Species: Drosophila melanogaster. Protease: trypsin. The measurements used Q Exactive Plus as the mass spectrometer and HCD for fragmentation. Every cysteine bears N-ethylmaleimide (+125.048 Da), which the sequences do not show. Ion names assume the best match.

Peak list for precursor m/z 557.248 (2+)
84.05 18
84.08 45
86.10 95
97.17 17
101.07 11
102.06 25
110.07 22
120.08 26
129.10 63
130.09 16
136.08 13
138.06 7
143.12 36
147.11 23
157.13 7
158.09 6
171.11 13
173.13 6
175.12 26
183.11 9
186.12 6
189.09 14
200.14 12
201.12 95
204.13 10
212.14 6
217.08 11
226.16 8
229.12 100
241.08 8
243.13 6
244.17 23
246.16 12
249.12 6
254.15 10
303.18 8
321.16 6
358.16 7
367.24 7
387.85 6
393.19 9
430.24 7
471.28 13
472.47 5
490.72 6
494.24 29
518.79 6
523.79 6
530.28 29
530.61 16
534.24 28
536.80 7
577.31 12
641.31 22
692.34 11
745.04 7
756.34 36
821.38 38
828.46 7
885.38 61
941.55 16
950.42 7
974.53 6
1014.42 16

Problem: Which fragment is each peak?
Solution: {"175.12": "y1 +R", "246.16": "y2 +A", "393.19": "y3 +M(+15.99)", "494.24": "y4 +T", "641.31": "y5 +F", "321.16": "y5++", "756.34": "y6 +D", "885.38": "y7 +E", "1014.42": "y8 +E", "229.12": "b2 +VE", "358.16": "b3 +E", "158.09": "y1-NH3", "430.24": "y4-CH4SO", "577.31": "y5-CH4SO", "692.34": "y6-CH4SO", "821.38": "y7-CH4SO", "950.42": "y8-CH4SO", "201.12": "a2", "84.05": "immonium E-H2O", "102.06": "immonium E", "120.08": "immonium F"}

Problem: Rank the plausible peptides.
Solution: {"VEEDFTM(+15.99)AR": "99%"}

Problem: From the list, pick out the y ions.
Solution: y1, y2, y3, y4, y5, y6, y7 and y8.

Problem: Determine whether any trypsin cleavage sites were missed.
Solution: No.

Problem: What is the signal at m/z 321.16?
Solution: m/z 321.16: y5++, the last 5 residues (FTMAR), charge 2+.

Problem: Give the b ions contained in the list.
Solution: b2 and b3.